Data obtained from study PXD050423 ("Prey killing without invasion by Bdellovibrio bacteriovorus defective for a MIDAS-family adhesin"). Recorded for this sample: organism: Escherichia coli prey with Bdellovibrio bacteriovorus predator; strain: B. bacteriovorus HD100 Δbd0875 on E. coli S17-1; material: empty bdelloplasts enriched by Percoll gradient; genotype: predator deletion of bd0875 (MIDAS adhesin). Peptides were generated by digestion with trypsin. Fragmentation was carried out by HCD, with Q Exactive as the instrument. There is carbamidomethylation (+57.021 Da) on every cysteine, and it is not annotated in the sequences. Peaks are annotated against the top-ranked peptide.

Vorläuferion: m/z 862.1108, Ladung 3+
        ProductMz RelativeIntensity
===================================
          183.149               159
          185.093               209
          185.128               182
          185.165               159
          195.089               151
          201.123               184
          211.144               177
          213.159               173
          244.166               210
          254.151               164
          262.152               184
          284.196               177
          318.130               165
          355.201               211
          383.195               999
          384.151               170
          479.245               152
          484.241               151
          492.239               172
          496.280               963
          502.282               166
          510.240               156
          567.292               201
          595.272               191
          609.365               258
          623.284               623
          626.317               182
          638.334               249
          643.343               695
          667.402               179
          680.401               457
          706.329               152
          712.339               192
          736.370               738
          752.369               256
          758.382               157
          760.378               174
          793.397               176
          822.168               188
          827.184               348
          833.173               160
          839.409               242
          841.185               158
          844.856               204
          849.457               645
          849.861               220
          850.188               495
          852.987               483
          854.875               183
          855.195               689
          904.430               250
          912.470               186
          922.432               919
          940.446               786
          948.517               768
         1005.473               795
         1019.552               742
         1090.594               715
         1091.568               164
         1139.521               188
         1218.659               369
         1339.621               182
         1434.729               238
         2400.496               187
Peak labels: y2+ +SR = 262.152; y4+ +TE = 492.239; y5+ +M = 623.284; y6+ +L = 736.370; y7+ +I = 849.457; y8+ +V = 948.517; y9+ +A = 1019.552; y10+ +A = 1090.594; y12+ +GA = 1218.659; y14+ +TD = 1434.729; b2+ +HG = 195.089; b6+ = 567.292; b7+ +A = 638.334; b8+ +N = 752.369; b9+ +S = 839.409; b10+ +T = 940.446; b13++ +PLT = 626.317; b15++ +DG = 712.339; b10-H2O+ = 922.432; b11-H2O++ = 510.240; internal PL-CO = 183.149; internal VI-CO = 185.165; internal TV = 201.123; internal PL = 211.144; internal VI = 213.159; internal AVI = 284.196; internal TES = 318.130; internal PLTDG = 484.241
Call: HGTVTAANSTPLTDGAAAVILMTESR
Reliability: 0.99
Next best: none found
Modified residues: none
Calculated monoisotopic mass: 2583.2963 Da
Precursor mass error: +5.5 ppm
Precursor neutral mass: 2583.311 Da
Residues the ladder does not order: H1-G2, T3-A6, P11-L12, T23-E24, S25-R26